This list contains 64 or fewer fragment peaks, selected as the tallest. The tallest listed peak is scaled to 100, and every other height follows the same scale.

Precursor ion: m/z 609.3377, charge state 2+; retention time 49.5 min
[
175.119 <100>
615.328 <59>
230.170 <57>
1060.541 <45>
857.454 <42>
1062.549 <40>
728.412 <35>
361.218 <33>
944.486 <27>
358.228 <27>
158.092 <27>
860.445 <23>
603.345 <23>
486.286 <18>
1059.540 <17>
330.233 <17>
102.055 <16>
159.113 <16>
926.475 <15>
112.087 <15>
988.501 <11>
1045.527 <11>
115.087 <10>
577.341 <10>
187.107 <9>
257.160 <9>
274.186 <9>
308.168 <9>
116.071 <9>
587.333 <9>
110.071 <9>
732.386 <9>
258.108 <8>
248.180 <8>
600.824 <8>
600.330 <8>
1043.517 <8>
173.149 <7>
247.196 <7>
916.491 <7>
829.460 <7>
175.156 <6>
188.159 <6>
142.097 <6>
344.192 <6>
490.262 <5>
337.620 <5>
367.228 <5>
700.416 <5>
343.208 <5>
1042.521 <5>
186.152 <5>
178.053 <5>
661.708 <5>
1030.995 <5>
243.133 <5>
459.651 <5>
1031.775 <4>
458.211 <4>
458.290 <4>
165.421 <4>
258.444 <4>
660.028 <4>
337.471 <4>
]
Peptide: [TMT6plex]-QQELESVR, probability 99%
Modifications: a TMT 6/10/11-plex tag on the N-terminus
Formula: C48[13C]4H89N14[15N]O18
Calculated monoisotopic mass: 1216.6615 Da
Precursor error: -0.5 ppm
Precursor neutral mass: 1216.661 Da
Residues the ladder does not order: none
Assigned peaks: E immonium at 102.06; R-NH3 immonium at 112.09; y1-NH3 at 158.09; int SV-CO at 159.11; y1 at 175.12; int SV at 187.11; intact tag at 230.17; int EL at 243.13; y2-NH3 at 257.16; int QE at 258.11; y2 at 274.19; a1 at 330.23; y3-H2O at 343.21; y3-NH3 at 344.19; b1 at 358.23; y3 at 361.22; a2 at 458.29; b2 at 486.29; y4 at 490.26; a3 at 587.33; p-H2O 2+ at 600.33; p-NH3 2+ at 600.82; y5 at 603.35; b3 at 615.33; a4 at 700.42; b4 at 728.41; y6 at 732.39; a5 at 829.46; b5 at 857.45; y7 at 860.45; a6 at 916.49; b6-H2O at 926.48; b6 at 944.49

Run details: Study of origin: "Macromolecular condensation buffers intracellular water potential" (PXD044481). Sample from Mus musculus. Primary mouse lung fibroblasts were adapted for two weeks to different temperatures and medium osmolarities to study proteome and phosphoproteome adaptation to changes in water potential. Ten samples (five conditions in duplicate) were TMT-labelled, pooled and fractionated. Conditions of this sample: material: primary lung fibroblasts; tmt channels: control, hypoosmotic, hyperosmotic, low temperature, high temperature (duplicates) mixed in one run. Proteins were subjected to digestion with trypsin. Acquired on Q Exactive with HCD.